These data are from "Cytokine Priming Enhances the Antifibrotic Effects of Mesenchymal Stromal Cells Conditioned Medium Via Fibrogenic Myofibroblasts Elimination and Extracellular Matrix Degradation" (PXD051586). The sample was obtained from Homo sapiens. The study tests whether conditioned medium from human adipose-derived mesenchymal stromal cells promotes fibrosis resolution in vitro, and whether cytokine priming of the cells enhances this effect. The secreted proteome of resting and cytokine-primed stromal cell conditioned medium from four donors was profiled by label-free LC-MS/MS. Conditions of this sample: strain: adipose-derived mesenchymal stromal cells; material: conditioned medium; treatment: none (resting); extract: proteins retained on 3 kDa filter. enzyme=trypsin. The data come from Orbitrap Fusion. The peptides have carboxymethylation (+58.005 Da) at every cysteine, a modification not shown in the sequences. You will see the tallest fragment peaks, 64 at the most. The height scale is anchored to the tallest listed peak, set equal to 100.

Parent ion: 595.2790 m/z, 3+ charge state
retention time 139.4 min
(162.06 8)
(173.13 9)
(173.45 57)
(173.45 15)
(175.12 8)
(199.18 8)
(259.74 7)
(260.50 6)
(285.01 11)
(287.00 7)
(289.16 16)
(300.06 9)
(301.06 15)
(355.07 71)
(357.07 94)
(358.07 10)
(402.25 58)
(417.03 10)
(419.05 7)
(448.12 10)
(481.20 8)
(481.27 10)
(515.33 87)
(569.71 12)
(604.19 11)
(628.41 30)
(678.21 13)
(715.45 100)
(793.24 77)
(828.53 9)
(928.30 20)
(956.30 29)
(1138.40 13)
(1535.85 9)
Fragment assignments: a1 at 162.06 | y1 at 175.12 | y2 at 289.16 | y3 at 402.25 | b3 at 448.12 | y4 at 515.33 | int PCTED at 604.19 | y5 at 628.41 | b5 at 678.21 | y6 at 715.45 | b6 at 793.24 | y7 at 828.53 | a7 at 928.30 | b7 at 956.30 | b9-H2O at 1138.40
ID: (+42.01)-M(+15.99)PCTEDYLSLILNR, 0.70 or (+42.01)-MP(+15.99)CTEDYLSLILNR, 0.20
The fragments leave the site open.
Protein: Albumin (ALB, P02769)
Position in protein: 469-482
Observed mass: 1782.815 Da